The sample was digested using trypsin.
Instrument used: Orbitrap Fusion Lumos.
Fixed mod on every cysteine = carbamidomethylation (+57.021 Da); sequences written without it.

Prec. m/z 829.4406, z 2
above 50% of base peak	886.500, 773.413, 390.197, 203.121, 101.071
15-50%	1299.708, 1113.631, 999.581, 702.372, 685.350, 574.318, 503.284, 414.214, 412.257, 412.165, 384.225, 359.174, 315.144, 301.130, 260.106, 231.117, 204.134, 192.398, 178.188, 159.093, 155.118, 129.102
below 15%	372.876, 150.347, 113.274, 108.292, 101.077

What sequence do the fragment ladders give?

The precursor's neutral mass is 1656.867 Da, given m/z 829.4406 and charge 2+.

y ladder, read from the C-terminal end, beginning with water plus a proton (19.018):
y2 204.134: +185.116 = tentatively G + K, order unknown
y 390.197: +186.063 = tentatively W, or A + D, or E + G, order unknown
y 503.284: +113.087 = L/I
y 574.318: +71.034 = A
y 702.372: +128.054 = Q
y 773.413: +71.041 = A
y 886.500: +113.087 = L/I
y 999.581: +113.081 = L/I
y 1113.631: +114.050 = N
y 1299.708: +186.077 = W
Difference between MH+ and the last y ion: 358.17 = unidentified residues

Starting from a proton (1.007), the b series reads from the N-terminus:
b2 231.117: +230.110 = tentatively E + T, or M + V, order unknown
b3 359.174: +128.057 = Q

What the steps support is {230.110}QWNLLAQAL{186.063}{185.116}; they leave the rest open. L is written for L/I.

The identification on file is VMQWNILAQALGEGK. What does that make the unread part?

VM accounts for the 230.110 gap (calc. 230.109).
GE accounts for the 186.063 gap (calc. 186.064).
GK accounts for the 185.116 gap (calc. 185.116).
Its calculated mass is 1656.866 Da, and the precursor gives 1656.867.

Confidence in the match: firm, 99%
Marked peaks:
* 886.50 = y9
* 773.41 = y8
* 390.20 = y4
* 203.12 = a2
* 101.07 = imm. Q
* 574.32 = y6
* 359.17 = b3
* 1113.63 = y11
* 1299.71 = y12
* 503.28 = y5
* 999.58 = y10
* 204.13 = y2
* 685.35 = y7-NH3
* 384.23 = internal-LAQA
* 301.13 = internal-WN
* 231.12 = b2
* 702.37 = y7
* 260.11 = internal-MQ
* 414.21 = internal-WNI
* 129.10 = y1-H2O
* 315.14 = internal-QW
* 412.26 = internal-NILA
* 159.09 = imm. W